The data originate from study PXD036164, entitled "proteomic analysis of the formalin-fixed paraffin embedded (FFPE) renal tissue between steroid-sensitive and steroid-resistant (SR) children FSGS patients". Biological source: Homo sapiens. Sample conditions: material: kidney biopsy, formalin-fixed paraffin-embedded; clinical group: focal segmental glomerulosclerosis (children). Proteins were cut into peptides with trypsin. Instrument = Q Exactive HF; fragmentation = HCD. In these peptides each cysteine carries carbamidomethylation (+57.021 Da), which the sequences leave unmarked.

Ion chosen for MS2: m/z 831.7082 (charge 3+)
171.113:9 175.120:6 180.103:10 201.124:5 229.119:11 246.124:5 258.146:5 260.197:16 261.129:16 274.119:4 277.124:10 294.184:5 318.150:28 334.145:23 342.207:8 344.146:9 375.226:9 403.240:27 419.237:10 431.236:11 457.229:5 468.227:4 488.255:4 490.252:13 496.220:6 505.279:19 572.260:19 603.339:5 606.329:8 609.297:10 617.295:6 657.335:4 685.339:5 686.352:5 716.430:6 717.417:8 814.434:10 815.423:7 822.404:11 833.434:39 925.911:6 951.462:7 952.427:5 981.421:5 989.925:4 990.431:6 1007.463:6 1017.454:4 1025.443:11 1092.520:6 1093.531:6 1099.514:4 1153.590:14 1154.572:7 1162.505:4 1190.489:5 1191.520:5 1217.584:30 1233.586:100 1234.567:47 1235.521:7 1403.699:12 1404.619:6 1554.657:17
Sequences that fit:
1. LGSWAETGHPDDEFESETPNFK - highly likely
Modified residues: none
Chemical formula: C110H153N27O40
Precursor mass error: +10.4 ppm
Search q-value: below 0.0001
Source protein: Glycine N-acyltransferase-like protein 1 (GLYATL1, Q969I3)
Species: Homo sapiens
Order not fixed by the main ion series: L1-G2, E6-H9, P10-E15, S16-E17, P19-N20, F21-K22
Explained peaks: 171.113 = b2, 258.146 = b3, 294.184 = y2, 488.255 = y4-NH3, 505.279 = y4, 606.329 = y5, 822.404 = y7, 981.421 = y17-NH3^2+, 989.925 = y17^2+, 990.431 = y17^2+ M+1, 1025.443 = y18^2+, 1554.657 = y13